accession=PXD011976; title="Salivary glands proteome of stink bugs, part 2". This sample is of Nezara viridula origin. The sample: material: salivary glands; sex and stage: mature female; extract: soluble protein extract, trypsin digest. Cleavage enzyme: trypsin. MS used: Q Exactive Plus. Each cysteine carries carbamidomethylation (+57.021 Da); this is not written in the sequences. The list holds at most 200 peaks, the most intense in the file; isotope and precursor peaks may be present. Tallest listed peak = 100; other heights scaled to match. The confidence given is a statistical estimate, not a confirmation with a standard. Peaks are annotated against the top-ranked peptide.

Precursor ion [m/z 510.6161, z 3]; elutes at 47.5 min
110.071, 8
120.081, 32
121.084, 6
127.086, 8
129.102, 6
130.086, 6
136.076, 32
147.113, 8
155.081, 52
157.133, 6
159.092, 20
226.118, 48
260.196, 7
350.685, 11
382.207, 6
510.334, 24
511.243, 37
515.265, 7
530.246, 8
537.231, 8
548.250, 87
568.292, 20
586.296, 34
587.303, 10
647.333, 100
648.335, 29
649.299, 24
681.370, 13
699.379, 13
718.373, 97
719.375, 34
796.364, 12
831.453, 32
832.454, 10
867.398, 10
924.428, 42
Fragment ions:
| m/z | ion |
|---|---|
| 147.113 | y1 |
| 260.196 | y2 |
| 647.333 | y6 |
| 718.373 | y7 |
| 831.453 | y8 |
| 515.265 | b4 |
| 586.296 | b5 |
| 699.379 | b6 |
| 129.102 | y1-H2O |
| 130.086 | y1-NH3 |
| 350.685 | y7-H2O^2 |
| 568.292 | b5-H2O |
| 681.370 | b6-H2O |
| 159.092 | Imm-W |
| 587.303 | b5 M+1 |
| 648.335 | y6 M+1 |
| 719.375 | y7 M+1 |
| 832.454 | y8 M+1 |
What it could be: {"WTVQAILAGSDQIK": "99%"}
Modified residues: none | Molecular formula: C69H112N18O21 | Precursor error: +1.0 ppm | Matched intensity: 50% | Species: Nezara viridula | Observed mass: 1528.826 Da